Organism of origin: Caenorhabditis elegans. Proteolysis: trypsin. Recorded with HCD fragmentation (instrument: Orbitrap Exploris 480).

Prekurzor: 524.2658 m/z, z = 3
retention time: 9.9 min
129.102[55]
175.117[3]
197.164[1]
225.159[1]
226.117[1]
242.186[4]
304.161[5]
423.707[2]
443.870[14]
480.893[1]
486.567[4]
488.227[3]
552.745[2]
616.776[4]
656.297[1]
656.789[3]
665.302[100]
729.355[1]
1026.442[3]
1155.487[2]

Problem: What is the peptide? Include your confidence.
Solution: {"LKPQEERQEEER": "high, 99%"}

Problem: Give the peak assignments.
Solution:
y1 175.117
b2-17 225.159
PQ internal 226.117
b2 242.186
y2 304.161
y6^2+ 423.707
y10^3+ 443.870
y11^3+ 486.567
y7^2+ 488.227
y8^2+ 552.745
y9^2+ 616.776
y10-18^2+ 656.297
y10-17^2+ 656.789
y10^2+ 665.302
y11^2+ 729.355